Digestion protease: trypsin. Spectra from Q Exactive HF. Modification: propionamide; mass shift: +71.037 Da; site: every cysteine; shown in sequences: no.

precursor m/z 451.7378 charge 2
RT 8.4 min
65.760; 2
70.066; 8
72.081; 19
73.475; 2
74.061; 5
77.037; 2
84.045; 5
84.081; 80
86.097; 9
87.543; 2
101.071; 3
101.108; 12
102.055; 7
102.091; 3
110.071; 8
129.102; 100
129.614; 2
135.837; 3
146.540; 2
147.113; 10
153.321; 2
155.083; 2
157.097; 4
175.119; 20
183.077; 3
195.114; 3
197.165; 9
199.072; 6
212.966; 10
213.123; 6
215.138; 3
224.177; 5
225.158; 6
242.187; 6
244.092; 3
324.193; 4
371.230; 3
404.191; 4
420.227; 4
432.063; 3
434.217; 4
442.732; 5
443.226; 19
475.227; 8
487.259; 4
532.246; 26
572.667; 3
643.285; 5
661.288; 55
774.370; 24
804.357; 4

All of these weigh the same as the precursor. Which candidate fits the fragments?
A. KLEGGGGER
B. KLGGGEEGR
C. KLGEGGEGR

A, KLEGGGGER.

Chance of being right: 99%
Labelled peaks:
175.119	y1
475.227	y5
532.246	y6
661.288	y7
774.370	y8
242.187	b2
371.230	b3
643.285	y7-H2O
224.177	b2-H2O
225.158	b2-NH3
101.108	a1
442.732	precursor-H2O++
443.226	precursor-NH3++
244.092	int(EGG)
84.045	Imm-E-H2O
84.081	Imm-K-NH3
86.097	Imm-L/I
102.055	Imm-E